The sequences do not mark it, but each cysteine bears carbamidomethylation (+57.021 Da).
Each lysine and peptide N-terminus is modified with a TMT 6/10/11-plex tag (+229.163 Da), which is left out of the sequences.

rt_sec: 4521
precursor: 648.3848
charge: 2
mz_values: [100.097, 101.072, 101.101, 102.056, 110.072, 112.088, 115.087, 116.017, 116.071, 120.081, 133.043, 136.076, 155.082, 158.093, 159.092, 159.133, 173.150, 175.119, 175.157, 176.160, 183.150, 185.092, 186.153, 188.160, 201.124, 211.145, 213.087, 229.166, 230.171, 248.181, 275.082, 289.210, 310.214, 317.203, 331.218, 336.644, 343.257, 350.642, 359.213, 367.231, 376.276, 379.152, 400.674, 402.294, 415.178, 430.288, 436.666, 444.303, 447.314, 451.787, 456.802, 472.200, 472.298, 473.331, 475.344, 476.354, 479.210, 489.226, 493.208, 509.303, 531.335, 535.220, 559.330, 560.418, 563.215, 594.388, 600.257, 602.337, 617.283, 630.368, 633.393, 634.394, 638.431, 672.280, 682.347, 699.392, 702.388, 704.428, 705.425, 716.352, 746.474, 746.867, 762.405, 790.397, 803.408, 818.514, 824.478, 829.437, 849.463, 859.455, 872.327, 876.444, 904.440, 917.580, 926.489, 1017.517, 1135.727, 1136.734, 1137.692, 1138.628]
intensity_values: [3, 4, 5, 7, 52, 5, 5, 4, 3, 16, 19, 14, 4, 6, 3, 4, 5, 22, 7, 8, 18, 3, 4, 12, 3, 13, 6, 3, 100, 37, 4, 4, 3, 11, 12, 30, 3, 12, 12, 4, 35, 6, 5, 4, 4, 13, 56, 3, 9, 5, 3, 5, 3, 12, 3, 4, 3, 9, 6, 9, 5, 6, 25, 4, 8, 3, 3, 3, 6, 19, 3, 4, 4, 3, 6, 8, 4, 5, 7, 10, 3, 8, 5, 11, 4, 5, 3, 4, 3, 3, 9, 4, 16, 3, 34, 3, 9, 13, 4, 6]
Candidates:
1. ELTEFAK: 90%
Elemental formula: C54[13C]8H100N10[15N]2O17 | Theoretical neutral mass: 1294.7538 Da | Precursor mass error: +0.9 ppm | Bonds covered: 5 of 6 | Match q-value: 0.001
Peak assignments: 102.056 imm E; 120.081 imm F; 230.171 cleaved tag; 331.218 a1; 359.213 b1; 376.276 y1; 430.288 y2-17; 444.303 a2; 447.314 y2; 472.298 b2; 594.388 y3; 702.388 b4; 705.425 y4-18; 824.478 y5; 849.463 b5

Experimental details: Species sampled: Bos taurus. BCA protein assay; 35 µg protein reduced (DTT), alkylated (IAA), acetone-precipitated, trypsin-digested; TMT sixplex labelling with pooled internal standard; DDA LC-MS/MS on Q Exactive. Sample conditions: material: serum. Proteins were subjected to digestion with trypsin. Measurements were performed with Q Exactive as the instrument.